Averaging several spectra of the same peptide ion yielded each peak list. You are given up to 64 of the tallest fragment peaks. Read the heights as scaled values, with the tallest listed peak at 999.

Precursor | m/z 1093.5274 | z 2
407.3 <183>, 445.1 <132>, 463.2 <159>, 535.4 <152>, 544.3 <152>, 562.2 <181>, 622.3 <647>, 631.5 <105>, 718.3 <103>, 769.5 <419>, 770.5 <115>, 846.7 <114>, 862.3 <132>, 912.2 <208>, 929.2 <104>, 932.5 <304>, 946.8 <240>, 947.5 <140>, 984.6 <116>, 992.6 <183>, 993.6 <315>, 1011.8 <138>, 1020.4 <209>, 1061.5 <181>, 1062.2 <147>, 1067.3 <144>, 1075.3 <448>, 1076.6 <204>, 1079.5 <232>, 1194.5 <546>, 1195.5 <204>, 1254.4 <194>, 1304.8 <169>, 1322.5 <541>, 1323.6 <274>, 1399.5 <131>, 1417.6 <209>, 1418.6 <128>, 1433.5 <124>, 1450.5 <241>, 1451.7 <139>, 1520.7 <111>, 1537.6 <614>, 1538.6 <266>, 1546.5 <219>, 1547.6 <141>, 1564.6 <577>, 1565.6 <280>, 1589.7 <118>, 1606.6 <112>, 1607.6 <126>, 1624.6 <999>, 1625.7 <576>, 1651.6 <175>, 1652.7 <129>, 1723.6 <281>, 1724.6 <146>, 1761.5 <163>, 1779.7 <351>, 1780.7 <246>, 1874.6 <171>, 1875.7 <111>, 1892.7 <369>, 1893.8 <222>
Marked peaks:
407.3: y3
535.4: y4
622.3: y5
932.5: y7
1079.5: y8
1194.5: y9
1322.5: y10
1450.5: y11
1537.6: y12
1624.6: y13
1723.6: y14
862.3: y14++
993.6: y16++
463.2: b4
562.2: b5
992.6: b9
1254.4: b11
1417.6: b12
1564.6: b13
1651.6: b14
1779.7: b15
1892.7: b16
1061.5: y8-H2O
1433.5: y11-NH3
1606.6: y13-H2O
1607.6: y13-NH3
445.1: b4-H2O
544.3: b5-H2O
718.3: b7-H2O
1399.5: b12-H2O
1546.5: b13-H2O
769.5: y6 or y12++
1195.5: y9 iso1
1323.6: y10 iso1
1418.6: b12 iso1
1451.7: y11 iso1
1538.6: y12 iso1
1565.6: b13 iso1
1625.7: y13 iso1
1652.7: b14 iso1
1724.6: y14 iso1
1780.7: b15 iso1
1893.8: b16 iso1
Best match: SIYVVSSQQDM[+15.9949]YFSQLFK (very strong, 99%)
Calculated monoisotopic mass: 2185.0402 Da; Matched intensity: 78%; Residues the ladder does not order: S1-I2, Y3-V4, F17-K18

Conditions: Organism: Schizosaccharomyces pombe. Precursors were fragmented using CID. Fragments were measured at unit resolution, so match them within 0.5 m/z.